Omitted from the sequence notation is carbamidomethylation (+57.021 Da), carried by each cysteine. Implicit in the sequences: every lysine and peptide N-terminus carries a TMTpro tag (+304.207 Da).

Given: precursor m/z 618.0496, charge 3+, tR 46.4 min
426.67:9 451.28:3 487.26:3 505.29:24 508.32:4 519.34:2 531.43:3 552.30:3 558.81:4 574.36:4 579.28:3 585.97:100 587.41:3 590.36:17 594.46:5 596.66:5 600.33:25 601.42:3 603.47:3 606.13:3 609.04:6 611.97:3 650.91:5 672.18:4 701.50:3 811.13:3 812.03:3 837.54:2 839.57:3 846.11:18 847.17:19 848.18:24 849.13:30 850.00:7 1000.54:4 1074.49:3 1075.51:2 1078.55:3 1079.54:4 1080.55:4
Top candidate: KDYTALTK
Chance of being right: 0.99
Modifications: only the fixed ones | Cleavages seen: 5 of 7 | Protein match: Transcriptional regulator ATRX (ATRX, P46100) | Residues: 1818-1825 | Taxon: Homo sapiens | Order not fixed by the main ion series: K1-D2, T4-A5
Annotation: 426.67 (b2 2+), 451.28 (y1), 552.30 (y2), 594.46 (b5 2+), 650.91 (b6 2+), 701.50 (b7 2+), 837.54 (y5), 1000.54 (y6)

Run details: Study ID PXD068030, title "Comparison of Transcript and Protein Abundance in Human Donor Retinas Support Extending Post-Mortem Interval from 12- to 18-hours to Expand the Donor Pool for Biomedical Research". Species of origin: Homo sapiens. Experimental condition: material: retina (macular punch inferior to fovea); mixed in multiplex: post-mortem interval 12 h and 18 h, 7 donors; fraction: high pH fraction 33% acetonitrile. Proteins were cut into peptides with trypsin. Data were collected with CID fragmentation on Orbitrap Eclipse. Fragment masses are of low resolution, good to about 0.5 m/z.